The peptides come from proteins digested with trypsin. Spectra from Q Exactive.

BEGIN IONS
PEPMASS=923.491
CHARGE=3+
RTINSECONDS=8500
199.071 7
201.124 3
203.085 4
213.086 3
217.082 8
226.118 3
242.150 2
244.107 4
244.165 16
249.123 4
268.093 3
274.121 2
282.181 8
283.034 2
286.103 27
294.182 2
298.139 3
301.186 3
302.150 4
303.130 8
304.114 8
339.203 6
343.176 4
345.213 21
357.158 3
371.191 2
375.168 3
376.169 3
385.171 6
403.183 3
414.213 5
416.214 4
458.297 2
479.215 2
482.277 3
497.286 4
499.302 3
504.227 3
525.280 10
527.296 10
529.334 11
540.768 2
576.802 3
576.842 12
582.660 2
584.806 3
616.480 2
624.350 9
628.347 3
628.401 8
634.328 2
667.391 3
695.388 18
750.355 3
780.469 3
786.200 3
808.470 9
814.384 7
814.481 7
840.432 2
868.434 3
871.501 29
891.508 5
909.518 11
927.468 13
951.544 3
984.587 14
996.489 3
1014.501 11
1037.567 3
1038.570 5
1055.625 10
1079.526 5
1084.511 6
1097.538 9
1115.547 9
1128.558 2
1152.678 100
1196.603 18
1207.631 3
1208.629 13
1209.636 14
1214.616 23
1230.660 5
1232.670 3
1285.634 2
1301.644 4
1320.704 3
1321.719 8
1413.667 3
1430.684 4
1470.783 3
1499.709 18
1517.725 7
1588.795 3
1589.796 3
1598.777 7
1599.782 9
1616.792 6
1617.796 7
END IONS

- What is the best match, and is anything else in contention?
  SSQLFNHLSTVSESVPALGWVAITPK (very strong, 99%)

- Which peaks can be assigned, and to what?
  199.071,int SE-18
201.124,int LS
217.082,int SE
242.150,int QL
244.107,int GW
244.165,y2
282.181,int PAL
286.103,b3-17
303.130,b3
304.114,int SES
339.203,int PALG
343.176,int GWV
345.213,y3
403.183,int VSES
414.213,int GWVA
416.214,b4
458.297,y4
525.280,int PALGW
529.334,y5
576.842,y11(2+)
624.350,int PALGWV
628.401,y6
750.355,b14-18(2+)
814.384,b7
814.481,y7
871.501,y8
927.468,b8
984.587,y9
996.489,b9-18
1014.501,b9
1037.567,y20-18(2+)
1055.625,y10
1097.538,b10-18
1115.547,b10
1152.678,y11
1196.603,b11-18
1214.616,b11
1301.644,b12
1413.667,b13-17
1430.684,b13
1499.709,b14-18
1517.725,b14
1588.795,a15
1589.796,a15 13C
1598.777,b15-18
1599.782,b15-18 13C
1616.792,b15
1617.796,b15 13C

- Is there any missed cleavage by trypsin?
  No, none.